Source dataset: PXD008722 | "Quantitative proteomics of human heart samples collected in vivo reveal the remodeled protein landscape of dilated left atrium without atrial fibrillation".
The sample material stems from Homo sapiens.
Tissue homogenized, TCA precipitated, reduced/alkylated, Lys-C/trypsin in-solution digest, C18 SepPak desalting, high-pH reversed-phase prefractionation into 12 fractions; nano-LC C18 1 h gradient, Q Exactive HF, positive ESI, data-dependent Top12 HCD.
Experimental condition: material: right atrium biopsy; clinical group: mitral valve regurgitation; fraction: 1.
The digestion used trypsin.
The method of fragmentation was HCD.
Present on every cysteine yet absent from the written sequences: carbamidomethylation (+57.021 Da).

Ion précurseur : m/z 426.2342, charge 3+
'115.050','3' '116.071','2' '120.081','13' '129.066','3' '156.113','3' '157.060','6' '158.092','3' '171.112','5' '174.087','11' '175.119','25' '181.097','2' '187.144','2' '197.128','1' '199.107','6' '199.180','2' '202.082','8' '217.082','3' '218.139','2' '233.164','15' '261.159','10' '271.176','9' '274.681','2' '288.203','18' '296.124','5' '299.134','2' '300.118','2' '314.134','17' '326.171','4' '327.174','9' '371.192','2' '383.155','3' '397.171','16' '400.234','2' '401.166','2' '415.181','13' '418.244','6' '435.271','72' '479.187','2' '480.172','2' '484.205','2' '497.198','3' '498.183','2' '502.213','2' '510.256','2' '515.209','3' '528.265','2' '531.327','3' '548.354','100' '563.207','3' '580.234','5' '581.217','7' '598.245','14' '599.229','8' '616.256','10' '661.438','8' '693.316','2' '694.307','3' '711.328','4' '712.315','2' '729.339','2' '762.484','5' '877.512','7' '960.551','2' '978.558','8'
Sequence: NSPTDTILFIR
Estimated confidence: secure
Other possibilities: nothing close
Molecular formula: C57H93N15O18
Calculated mass: 1275.6823 Da
Share of listed intensity explained: 84%
Source protein: Myosin-binding protein C, cardiac-type (MYBPC3, Q14896)
Position in protein: 1023-1033
Protein's organism: Homo sapiens
Precursor neutral mass: 1275.681 Da
Annotation:
120.081: Imm-F
158.092: y1-NH3
171.112: int PT-CO
174.087: a2
175.119: y1
181.097: int PT-H2O
199.107: int PT
202.082: b2
217.082: int TD
218.139: y3 2+
233.164: int LF-CO
261.159: int LF
271.176: y2-NH3
274.681: y4 2+
288.203: y2
296.124: int PTD-H2O
299.134: b3
314.134: int PTD
383.155: b4-NH3
401.166: int SPTD
415.181: int PTDT
418.244: y3-NH3
435.271: y3
497.198: b5-H2O
498.183: b5-NH3
515.209: b5
528.265: int PTDTI
531.327: y4-NH3
548.354: y4
598.245: b6-H2O
599.229: b6-NH3
616.256: b6
661.438: y5
711.328: b7-H2O
712.315: b7-NH3
729.339: b7
762.484: y6
877.512: y7
960.551: y8-H2O
978.558: y8